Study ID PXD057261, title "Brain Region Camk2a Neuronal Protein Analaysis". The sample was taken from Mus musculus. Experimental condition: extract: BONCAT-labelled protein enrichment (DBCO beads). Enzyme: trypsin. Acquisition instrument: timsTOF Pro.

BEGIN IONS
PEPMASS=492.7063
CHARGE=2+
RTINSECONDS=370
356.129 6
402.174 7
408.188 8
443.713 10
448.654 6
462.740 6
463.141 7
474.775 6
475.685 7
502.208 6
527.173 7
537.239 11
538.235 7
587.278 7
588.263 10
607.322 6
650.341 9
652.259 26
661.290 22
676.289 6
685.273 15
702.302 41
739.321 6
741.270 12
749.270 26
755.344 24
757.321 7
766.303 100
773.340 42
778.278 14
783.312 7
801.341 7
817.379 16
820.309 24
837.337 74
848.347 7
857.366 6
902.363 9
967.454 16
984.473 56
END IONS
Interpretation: FANDENM(+15.99)K (confidence 99%)
Modified residues: oxidation on M7
Precursor error: -3.9 ppm
Explained intensity: 49%
Bond coverage: 5 of 7
Protein match: Lysophosphatidylserine lipase ABHD12 (Abhd12, Q99LR1)
Protein positions: 312-319
Organism: Mus musculus
Peaks accounted for: y3 = 408.188, y4 = 537.239, y5 = 652.259, y6 = 766.303, y7 = 837.337, y5-CH4SO = 588.263, y6-CH4SO = 702.302, y6-NH3 = 749.270, y7-CH4SO = 773.340